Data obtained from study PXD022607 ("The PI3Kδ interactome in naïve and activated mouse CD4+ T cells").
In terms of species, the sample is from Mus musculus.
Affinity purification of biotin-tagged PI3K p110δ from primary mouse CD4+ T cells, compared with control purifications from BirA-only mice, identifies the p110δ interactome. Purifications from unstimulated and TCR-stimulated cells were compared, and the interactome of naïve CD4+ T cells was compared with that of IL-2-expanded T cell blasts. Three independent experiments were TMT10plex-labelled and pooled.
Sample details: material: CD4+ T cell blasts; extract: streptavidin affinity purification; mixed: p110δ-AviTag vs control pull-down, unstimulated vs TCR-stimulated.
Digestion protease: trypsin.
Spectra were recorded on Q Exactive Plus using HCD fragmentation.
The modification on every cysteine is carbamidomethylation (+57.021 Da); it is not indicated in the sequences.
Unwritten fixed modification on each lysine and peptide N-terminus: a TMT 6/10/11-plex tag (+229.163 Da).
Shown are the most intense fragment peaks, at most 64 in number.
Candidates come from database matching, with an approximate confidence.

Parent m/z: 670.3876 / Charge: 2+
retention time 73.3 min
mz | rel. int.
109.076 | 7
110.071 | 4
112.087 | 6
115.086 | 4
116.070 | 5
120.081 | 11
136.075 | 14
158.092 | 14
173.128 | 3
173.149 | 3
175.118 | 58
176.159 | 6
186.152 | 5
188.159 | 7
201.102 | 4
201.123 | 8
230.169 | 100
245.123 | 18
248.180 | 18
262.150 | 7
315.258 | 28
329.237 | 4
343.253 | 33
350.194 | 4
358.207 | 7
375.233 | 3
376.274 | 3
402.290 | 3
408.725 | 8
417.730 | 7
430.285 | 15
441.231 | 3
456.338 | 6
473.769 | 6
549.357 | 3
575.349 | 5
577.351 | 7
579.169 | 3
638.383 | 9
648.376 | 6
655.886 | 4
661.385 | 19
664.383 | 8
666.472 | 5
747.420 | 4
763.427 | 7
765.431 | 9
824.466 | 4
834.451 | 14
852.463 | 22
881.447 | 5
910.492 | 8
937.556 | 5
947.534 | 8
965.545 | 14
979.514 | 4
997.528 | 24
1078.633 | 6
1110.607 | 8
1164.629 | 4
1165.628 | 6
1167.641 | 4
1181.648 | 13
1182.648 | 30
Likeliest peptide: LSFSTSLLSR - 99%
PTMs: only the fixed ones; Molecular formula: C57[13C]4H103N14[15N]O18; Precursor mass error: -7.7 ppm; Bond coverage: 9 of 9; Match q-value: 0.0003; Taxon: Mus musculus; Order not shown by the fragments: none
Assignments: 230.169 intact tag, 175.118 y1, 343.253 b1, 315.258 a1, 997.528 y9, 852.463 b6, 661.385 parent-18^2+, 245.123 y2-17, 430.285 b2, 834.451 b6-18, 158.092 y1-17, 965.545 b7, 120.081 immonium F, 765.431 b5, 947.534 b7-18, 201.123 internal SL, 664.383 b4, 910.492 y8, 262.150 y2, 577.351 b3, 358.207 y3-17, 763.427 y7, 1078.633 b8, 112.087 immonium R-17, 575.349 y5, 937.556 a7, 979.514 y9-18, 824.466 a6, 747.420 b5-18, 549.357 a3, 402.290 a2, 375.233 y3, 173.128 internal SL-28